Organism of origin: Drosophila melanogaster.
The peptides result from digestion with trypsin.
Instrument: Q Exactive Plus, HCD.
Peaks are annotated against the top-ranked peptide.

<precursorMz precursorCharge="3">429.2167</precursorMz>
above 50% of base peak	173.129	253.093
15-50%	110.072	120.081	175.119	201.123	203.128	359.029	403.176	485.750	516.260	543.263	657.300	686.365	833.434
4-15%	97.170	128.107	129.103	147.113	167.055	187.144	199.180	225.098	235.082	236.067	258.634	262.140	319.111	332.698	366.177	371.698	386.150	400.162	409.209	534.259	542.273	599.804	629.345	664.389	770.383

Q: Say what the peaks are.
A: 175.119 -> y1; 403.176 -> y2; 516.260 -> y3; 258.634 -> y3++; 629.345 -> y4; 686.365 -> y5; 833.434 -> y6; 485.750 -> y7++; 543.263 -> y8++; 599.804 -> y9++; 201.123 -> b2; 657.300 -> b6; 770.383 -> b7; 386.150 -> y2-NH3; 534.259 -> y8-H2O++; 173.129 -> a2; 225.098 -> DH-CO internal; 253.093 -> DH internal; 366.177 -> LDH internal; 400.162 -> DHF internal; 110.072 -> Imm-H; 120.081 -> Imm-F

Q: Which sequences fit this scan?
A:
1) SLDHFGIIC[+125.0477]R | 99%

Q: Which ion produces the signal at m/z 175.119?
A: Peak m/z 175.119 -> y1: the last residue (R), charge 1+.

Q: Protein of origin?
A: FI17814p1 (plx, E1JJ52), residues 561 to 570.